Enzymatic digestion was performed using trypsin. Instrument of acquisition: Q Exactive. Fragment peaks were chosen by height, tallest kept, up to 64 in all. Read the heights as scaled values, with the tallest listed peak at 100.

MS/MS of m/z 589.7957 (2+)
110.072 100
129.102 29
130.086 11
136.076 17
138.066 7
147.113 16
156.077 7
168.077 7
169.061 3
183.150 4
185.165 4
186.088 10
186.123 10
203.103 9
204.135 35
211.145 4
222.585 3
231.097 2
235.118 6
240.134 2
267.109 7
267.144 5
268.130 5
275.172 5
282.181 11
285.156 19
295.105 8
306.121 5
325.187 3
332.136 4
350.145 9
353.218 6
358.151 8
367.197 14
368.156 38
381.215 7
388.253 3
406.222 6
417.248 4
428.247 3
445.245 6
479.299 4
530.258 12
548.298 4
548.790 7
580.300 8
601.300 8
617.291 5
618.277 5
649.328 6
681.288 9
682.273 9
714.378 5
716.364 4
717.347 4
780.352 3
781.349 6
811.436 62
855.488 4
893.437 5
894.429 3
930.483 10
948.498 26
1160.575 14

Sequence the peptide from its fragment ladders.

Neutral mass 1177.577 Da (precursor m/z 589.7957, 2+).

Here is the y series, read from the C-terminus and starting from water plus a proton (19.018):
y1 147.113: +128.095 = K
y2 204.135: +57.022 = G
y3 367.197: +163.062 = Y
y4 530.258: +163.061 = Y
y5 601.300: +71.042 = A
y6 714.378: +113.078 = L/I
y7 811.436: +97.058 = P
y8 948.498: +137.062 = H
Step from the last y ion to MH+: 230.09 = possibly E + T

b series, N-terminal end first, starting from the mass of a proton (1.007):
b2 231.097: +230.090 = possibly E + T, or M + V
b3 368.156: +137.059 = H
b(n) 649.328: +281.172 = a gap (residues unknown)

Reading, N- to C-terminus: (230.090 Da)HPLAYYGK (unresolved stretches are given as masses). Each L may be isoleucine.

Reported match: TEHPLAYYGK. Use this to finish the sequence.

230.090: TE, 230.090 by calculation
Peptide mass: 1177.577 Da (calculated).

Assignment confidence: almost certain
What each peak is:
mz,ion
110.072,imm H
811.436,y7
368.156,b3
204.135,y2
129.102,y1-H2O
948.498,y8
136.076,imm Y
147.113,y1
367.197,y3
530.258,y4
130.086,y1-NH3
282.181,internal PLA
186.123,y2-H2O
203.103,a2
350.145,b3-H2O
601.300,y5
267.109,internal EH
235.118,internal HP
406.222,y7++
445.245,internal PLAY
649.328,b6
714.378,y6
211.145,internal PL
183.150,internal PL-CO
231.097,b2